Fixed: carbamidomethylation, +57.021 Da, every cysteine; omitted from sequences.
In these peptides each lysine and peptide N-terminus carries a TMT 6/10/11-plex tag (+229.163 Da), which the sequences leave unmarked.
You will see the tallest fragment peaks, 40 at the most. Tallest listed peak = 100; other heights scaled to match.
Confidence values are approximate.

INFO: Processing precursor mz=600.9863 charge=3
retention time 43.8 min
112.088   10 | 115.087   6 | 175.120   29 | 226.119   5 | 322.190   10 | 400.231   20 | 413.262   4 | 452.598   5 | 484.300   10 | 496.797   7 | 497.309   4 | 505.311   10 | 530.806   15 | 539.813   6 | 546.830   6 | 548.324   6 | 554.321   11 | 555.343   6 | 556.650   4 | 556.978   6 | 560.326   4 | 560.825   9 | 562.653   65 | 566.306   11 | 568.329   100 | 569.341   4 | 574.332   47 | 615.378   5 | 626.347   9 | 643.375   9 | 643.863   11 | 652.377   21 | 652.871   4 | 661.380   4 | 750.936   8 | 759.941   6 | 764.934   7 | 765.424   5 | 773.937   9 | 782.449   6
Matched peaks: 175.120 [y1 +R] | 400.231 [y3 +PQ] | 643.375 [b3 +RQE] | 322.190 [b3^2] | 505.311 [b6^2 +PLR] | 569.341 [b7^2 +Q] | 566.306 [y5-H3PO4] | 530.806 [y9-H3PO4^2] | 497.309 [b2-NH3] | 626.347 [b3-NH3] | 496.797 [b6-NH3^2] | 560.825 [b7-NH3^2] | 652.377 [b9-H3PO4^2] | 764.934 [b11-H3PO4^2] | 615.378 [a3] | 568.329 [parent-H3PO4^3] | 226.119 [int. QP] | 112.088 [immonium R-NH3]
Likeliest peptide: RQEPLRQPS[Phospho]PQR - 90%
Elemental formula: C70[13C]4H127N25[15N]O24P; Precursor error: +0.7 ppm; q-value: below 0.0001

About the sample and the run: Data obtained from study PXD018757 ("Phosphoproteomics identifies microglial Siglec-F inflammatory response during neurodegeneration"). The sample material stems from Mus musculus. Proteins were cut into peptides with trypsin. These are HCD spectra.